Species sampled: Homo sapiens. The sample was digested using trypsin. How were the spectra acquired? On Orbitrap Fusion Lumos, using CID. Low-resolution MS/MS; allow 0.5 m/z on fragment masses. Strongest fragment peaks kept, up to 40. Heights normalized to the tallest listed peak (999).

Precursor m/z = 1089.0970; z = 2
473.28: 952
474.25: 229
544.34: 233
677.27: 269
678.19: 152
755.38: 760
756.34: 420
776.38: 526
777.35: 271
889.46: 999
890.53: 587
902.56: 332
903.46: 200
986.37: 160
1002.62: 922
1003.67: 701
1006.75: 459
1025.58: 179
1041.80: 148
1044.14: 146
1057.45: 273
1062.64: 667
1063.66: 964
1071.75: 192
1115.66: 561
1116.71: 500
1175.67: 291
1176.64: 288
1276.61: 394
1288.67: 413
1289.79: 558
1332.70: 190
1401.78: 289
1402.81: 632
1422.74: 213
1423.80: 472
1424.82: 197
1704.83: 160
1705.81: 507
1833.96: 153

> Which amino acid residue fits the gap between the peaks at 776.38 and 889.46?
Peak-to-peak difference 113.08; matches leucine or isoleucine (L/I), residue mass 113.08.

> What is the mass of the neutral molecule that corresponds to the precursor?
2176.179 Da, obtained as 2 × (m/z − 1.00728).

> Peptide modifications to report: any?
Yes, it bears a TMT 6/10/11-plex tag on the N-terminus, carbamidomethylation on C9 and a TMT 6/10/11-plex tag on K15.

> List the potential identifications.
(tmt)-DNMSVILIC(cam)FPNAPK(tmt) [0.99]

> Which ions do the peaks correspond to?
y2 473.28; y2 iso1 474.25; y3 544.34; b4 677.27; b4 iso1 678.19; y5 755.38; y5 iso1 756.34; b5 776.38; b5 iso1 777.35; b6 889.46; b6 iso1 890.53; y6 902.56; y6 iso1 903.46; b7 1002.62; b7 iso1 1003.67; y7 1062.64; b8 1115.66; b8 iso1 1116.71; y8 1175.67; y9 1288.67; y10 1401.78; b10 1422.74; b13 1704.83